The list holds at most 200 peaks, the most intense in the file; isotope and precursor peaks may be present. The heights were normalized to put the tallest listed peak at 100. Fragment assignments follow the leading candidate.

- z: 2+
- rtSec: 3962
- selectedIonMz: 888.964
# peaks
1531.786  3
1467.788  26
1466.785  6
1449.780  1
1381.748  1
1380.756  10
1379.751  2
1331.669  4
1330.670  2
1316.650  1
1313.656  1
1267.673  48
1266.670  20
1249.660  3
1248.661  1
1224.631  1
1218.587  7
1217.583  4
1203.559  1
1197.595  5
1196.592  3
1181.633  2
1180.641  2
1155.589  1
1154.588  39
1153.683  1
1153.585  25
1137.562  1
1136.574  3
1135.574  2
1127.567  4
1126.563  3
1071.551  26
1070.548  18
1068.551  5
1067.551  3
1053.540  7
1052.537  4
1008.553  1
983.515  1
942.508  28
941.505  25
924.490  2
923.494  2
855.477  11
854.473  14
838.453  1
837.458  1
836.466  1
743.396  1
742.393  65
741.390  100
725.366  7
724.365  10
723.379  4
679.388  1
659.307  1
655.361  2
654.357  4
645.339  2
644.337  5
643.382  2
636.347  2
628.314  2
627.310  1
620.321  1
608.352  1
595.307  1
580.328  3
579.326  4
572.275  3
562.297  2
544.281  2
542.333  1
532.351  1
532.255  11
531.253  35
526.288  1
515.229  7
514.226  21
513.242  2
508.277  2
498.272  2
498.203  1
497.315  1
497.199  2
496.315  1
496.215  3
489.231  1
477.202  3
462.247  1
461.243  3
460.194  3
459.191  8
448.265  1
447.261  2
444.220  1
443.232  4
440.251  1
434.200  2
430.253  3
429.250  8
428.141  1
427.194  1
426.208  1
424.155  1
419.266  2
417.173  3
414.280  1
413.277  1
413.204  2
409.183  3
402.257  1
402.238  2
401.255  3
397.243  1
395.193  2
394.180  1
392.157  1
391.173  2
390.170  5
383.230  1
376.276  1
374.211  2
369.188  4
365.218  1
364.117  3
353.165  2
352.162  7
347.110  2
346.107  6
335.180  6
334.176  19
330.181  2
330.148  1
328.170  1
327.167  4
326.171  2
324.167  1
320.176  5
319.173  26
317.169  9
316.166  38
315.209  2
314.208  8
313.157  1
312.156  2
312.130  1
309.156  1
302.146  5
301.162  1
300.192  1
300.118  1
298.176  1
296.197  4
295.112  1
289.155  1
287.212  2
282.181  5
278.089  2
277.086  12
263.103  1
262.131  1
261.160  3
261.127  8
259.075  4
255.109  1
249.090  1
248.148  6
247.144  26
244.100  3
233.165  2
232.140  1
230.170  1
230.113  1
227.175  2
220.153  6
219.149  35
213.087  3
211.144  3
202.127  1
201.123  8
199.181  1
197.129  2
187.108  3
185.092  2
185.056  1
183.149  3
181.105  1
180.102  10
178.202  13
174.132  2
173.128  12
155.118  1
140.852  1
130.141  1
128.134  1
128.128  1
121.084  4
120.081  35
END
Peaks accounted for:
  319.173 y3 +RGS
  434.200 y4 +D
  531.253 y5 +P
  644.337 y6 +L
  741.390 y7 +P
  854.473 y8 +I
  941.505 y9 +S
  1070.548 y10 +E
  1217.583 y11 +M[+15.9949]
  1330.670 y12 +L
  247.144 b2 +FV
  334.176 b3 +S
  447.261 b4 +I
  301.162 y3-18
  302.146 y3-17
  417.173 y4-17
  513.242 y5-18
  514.226 y5-17
  627.310 y6-17
  723.379 y7-18
  724.365 y7-17
  836.466 y8-18
  923.494 y9-18
  1052.537 y10-18
  1153.585 y11-64
  1266.670 y12-64
  1379.751 y13-64
  1466.785 y14-64
  316.166 b3-18
  429.250 b4-18
  542.333 b5-18
  643.382 b6-64
  219.149 a2
  419.266 a4
  173.128 SI-28 internal
  183.149 IP-28 internal
  185.092 PD-28 internal
  187.108 VS internal
  199.181 IL-28 internal
  201.123 SI internal
  211.144 IP internal
  213.087 PD internal
  227.175 IL internal
  249.090 M[+15.9949]E-28 internal
  259.075 M[+15.9949]E-18 internal
  261.127 LM[+15.9949] internal
  277.086 M[+15.9949]E internal
  282.181 VSI-18 internal
  296.197 SIL-18 internal
  298.176 SIP internal
  300.192 VSI internal
  314.208 SIL internal
  326.171 LPD internal
  346.107 M[+15.9949]ES-18 internal
  364.117 M[+15.9949]ES internal
  369.188 PDR internal
  374.211 ILM[+15.9949] internal
  390.170 LM[+15.9949]E internal
  413.277 VSIL internal
  426.208 PDRG internal
  461.243 SILM[+15.9949] internal
  477.202 LM[+15.9949]ES internal
  579.326 PLPDR internal
  636.347 PLPDRG internal
  120.081 immonium F
  128.128 reporter ion
  128.134 reporter ion
  130.141 reporter ion
  121.084 immonium F iso1
  174.132 SI-28 internal iso1
  202.127 SI internal iso1
  220.153 a2 iso1
  248.148 b2 iso1
  262.131 LM[+15.9949] internal iso1
  278.089 M[+15.9949]E internal iso1
  315.209 SIL internal iso1
  317.169 b3-18 iso1
  320.176 y3 iso1
  335.180 b3 iso1
  347.110 M[+15.9949]ES-18 internal iso1
  391.173 LM[+15.9949]E internal iso1
  430.253 b4-18 iso1
  448.265 b4 iso1
  462.247 SILM[+15.9949] internal iso1
  515.229 y5-17 iso1
  532.255 y5 iso1
  580.328 PLPDR internal iso1
  645.339 y6 iso1
  725.366 y7-17 iso1
  742.393 y7 iso1
  743.396 y7 iso2
  855.477 y8 iso1
  924.490 y9-18 iso1
  942.508 y9 iso1
Proposed sequence: FVSILM[+15.9949]ESIPLPDRGS
Conf.: confident, 99%
Alternative assignments: none found
Chemical formula: C79H129N19O25S
Matched intensity: 69%
Cleavages seen: 12 of 15
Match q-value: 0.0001
Protein's organism: Mus musculus
Measured neutral mass: 1775.913 Da
Residues whose order the peaks leave open: F1-V2, R14-S16

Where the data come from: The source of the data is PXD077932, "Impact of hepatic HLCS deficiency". Species sampled: Mus musculus. Experimental condition: run type: fraction series; material: liver; genotype: Hlcs floxed; time: 24 h fasted; tmt mix: eGFP-injected control and iCre-injected Hlcs liver knockout; fraction: 4. Cleaved with trypsin. MS2 spectra: HCD, acquired on Orbitrap Fusion Lumos.